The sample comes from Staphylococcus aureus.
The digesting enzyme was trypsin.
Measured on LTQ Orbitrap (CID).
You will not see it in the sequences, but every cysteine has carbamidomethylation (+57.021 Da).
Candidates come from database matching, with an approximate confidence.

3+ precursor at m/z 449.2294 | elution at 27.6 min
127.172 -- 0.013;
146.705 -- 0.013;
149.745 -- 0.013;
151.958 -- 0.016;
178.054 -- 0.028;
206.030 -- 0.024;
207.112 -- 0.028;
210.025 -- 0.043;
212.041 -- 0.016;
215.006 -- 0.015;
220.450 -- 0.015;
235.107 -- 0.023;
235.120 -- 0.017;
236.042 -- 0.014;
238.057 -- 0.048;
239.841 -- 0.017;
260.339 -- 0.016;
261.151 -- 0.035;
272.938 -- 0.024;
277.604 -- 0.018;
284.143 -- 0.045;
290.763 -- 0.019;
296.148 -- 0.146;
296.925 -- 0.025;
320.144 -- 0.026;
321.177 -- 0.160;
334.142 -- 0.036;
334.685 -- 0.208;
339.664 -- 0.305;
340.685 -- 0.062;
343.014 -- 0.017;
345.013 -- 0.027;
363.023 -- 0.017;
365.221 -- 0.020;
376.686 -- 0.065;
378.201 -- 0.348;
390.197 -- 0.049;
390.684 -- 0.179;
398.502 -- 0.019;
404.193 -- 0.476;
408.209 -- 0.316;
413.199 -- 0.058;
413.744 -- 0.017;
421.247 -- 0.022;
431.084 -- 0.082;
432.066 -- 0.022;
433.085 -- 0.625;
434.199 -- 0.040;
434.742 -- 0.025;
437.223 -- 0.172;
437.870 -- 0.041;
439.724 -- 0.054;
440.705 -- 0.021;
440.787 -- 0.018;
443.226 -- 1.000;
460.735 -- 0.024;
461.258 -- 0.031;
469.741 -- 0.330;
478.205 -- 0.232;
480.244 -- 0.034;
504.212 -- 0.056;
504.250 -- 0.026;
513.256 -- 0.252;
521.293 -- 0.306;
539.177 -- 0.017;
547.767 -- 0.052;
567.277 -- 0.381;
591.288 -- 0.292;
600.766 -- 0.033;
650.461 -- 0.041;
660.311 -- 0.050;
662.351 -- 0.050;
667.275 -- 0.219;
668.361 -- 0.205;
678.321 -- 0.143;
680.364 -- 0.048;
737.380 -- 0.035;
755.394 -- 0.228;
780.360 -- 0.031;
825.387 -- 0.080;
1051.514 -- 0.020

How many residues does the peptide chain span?
13 amino acid residues.

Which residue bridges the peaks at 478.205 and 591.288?
gap=113.083; residue=leucine or isoleucine (L/I); residue mass=113.084

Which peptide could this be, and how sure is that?
HGPDALSFISSSK
Assignment confidence: 0.99

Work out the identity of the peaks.
207.112 int(SF-CO), 235.107 int(SF), 261.151 y5++, 296.148 b6++, 321.177 y3, 334.685 y6++, 339.664 b7++, 378.201 y7++, 390.197 y4-H2O, 404.193 b8-H2O++, 408.209 y4, 413.199 b8++, 434.742 y8++, 443.226 prec-H2O+++, 460.735 b9-H2O++, 461.258 y9-H2O++, 469.741 b9++, 478.205 b5, 504.250 b10-H2O++, 513.256 b10++, 521.293 y5, 547.767 b11-H2O++, 591.288 b6, 660.311 b7-H2O, 668.361 y6, 678.321 b7, 737.380 y7-H2O, 755.394 y7, 825.387 b8

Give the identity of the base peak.
m/z 443.226: prec-H2O+++, the whole peptide after loss of water.

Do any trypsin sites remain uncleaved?
Zero missed sites.